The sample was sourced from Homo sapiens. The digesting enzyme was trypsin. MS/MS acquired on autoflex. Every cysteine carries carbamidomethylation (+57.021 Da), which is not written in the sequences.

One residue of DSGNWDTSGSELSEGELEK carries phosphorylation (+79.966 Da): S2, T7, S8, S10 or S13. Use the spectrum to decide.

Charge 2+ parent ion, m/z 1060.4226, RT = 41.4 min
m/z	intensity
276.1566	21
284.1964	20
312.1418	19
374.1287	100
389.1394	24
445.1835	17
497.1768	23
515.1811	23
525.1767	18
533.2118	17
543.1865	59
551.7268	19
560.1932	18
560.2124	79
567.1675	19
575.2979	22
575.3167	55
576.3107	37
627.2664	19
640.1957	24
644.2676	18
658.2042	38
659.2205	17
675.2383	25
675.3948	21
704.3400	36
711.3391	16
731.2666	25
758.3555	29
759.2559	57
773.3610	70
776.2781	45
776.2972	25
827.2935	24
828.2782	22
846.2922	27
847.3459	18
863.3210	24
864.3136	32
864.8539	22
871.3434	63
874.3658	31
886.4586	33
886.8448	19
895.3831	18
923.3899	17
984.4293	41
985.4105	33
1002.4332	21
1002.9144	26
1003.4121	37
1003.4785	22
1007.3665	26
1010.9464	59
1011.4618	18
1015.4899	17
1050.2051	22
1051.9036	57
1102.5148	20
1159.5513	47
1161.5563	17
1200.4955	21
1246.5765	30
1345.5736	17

Modification at S13 explains y7+ at 871.3434, y8+ at 984.4293 and b10+ at 1007.3665; modification at S10 does not. For y7+ at 871.3434, y8+ at 984.4293 and b10+ at 1007.3665, S13 gives a match and placement on S8 gives none. The signal assigned to b7+ at 776.2781, y7+ at 871.3434 and y8+ at 984.4293 is compatible with S13 and not with T7. The peptide is DSGNWDTSGSELS(ph)EGELEK, with the modification on S13.

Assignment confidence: 0.99
Peak labels: 276.1566 (y2+), 575.2979 (y5+), 704.3400 (y6+), 871.3434 (y7+), 984.4293 (y8+), 1200.4955 (y10+), 1002.9144 (y18++), 374.1287 (b4+), 560.2124 (b5+), 675.2383 (b6+), 776.2781 (b7+), 863.3210 (b8+), 1007.3665 (b10+), 773.3610 (y7-H3PO4+), 886.4586 (y8-H3PO4+), 1015.4899 (y9-H3PO4+), 1102.5148 (y10-H3PO4+), 1159.5513 (y11-H3PO4+), 1246.5765 (y12-H3PO4+), 864.8539 (y15-H2O++), 543.1865 (b5-NH3+), 658.2042 (b6-NH3+), 759.2559 (b7-NH3+), 846.2922 (b8-NH3+), 1051.9036 (precursor-NH3++), 445.1835 (SGNW internal), 1003.4121 (y18++ iso1)